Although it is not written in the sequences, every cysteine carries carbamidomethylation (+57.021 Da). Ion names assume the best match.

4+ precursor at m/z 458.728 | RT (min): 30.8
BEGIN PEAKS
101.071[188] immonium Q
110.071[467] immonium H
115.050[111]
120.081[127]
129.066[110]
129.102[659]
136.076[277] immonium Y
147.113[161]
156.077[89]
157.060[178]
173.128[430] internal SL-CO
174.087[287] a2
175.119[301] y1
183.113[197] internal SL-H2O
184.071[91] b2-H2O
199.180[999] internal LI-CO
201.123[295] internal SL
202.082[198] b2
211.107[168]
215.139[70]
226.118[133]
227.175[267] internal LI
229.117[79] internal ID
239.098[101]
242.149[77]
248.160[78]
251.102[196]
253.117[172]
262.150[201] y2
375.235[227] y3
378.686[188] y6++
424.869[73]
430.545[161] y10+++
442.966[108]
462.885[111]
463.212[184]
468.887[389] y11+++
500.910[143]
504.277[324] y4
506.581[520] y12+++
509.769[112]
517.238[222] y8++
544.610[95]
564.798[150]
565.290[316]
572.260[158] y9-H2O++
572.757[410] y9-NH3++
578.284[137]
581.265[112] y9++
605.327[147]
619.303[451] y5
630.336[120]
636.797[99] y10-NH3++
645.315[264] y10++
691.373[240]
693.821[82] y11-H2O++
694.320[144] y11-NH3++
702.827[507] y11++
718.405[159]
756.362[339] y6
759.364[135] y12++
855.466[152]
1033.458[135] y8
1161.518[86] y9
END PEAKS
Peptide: NSLIDKQNYHDELSR - very high, 99%
Formula: C77H122N24O28; Monoisotopic mass: 1830.8860 Da; Explained intensity: 66%; Neutral mass: 1830.883 Da

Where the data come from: The sample analysed here came from Homo sapiens. Experimental condition: material: ejaculated spermatozoa. Protease for the digest: trypsin. Fragmentation used: HCD.